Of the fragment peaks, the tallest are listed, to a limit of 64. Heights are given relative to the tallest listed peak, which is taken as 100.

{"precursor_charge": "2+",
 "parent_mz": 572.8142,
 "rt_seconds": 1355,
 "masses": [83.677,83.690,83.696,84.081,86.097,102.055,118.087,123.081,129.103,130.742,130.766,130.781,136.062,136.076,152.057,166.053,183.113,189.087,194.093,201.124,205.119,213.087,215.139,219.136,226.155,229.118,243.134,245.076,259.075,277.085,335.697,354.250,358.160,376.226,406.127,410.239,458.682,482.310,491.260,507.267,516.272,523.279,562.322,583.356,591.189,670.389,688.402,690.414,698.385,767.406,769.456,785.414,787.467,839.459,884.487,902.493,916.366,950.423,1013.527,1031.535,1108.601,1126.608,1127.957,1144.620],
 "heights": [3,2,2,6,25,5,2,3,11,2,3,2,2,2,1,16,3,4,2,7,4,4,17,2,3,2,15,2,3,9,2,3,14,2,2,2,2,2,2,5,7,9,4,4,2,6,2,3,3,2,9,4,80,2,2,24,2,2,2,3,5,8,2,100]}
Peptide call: IEDPKKQTSV
Probability correct: 99%
Modified residues: none
Elemental formula: C49H85N13O18
Mass error: +0.3 ppm
Bonds covered: 8 of 9
Taxon: Homo sapiens
Peak labels: 84.081: immonium K-NH3, 86.097: immonium L/I, 102.055: immonium E, 118.087: y1, 189.087: int(TS), 205.119: y2, 213.087: int(DP), 215.139: a2, 226.155: int(PK), 243.134: b2, 245.076: int(ED), 354.250: int(PKK), 358.160: b3, 482.310: int(PKKQ), 507.267: y9-H2O²⁺, 516.272: y9²⁺, 562.322: y5, 583.356: int(PKKQT), 670.389: int(PKKQTS), 690.414: y6, 769.456: y7-H2O, 787.467: y7, 839.459: b7, 884.487: y8-H2O, 902.493: y8, 1013.527: y9-H2O, 1031.535: y9, 1144.620: precursor

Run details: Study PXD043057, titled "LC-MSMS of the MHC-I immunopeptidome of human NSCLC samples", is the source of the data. Organism(s): Homo sapiens. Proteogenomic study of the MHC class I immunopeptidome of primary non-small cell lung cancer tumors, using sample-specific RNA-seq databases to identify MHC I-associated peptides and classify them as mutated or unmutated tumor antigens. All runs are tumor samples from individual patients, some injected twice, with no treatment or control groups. Conditions of this sample: material: lung tumor tissue; clinical group: non-small cell lung carcinoma; extract: MHC class I immunoprecipitation (W6/32), eluted peptides. Which protease was used? None; the peptides were measured undigested. Instrument for these spectra: orbitrap.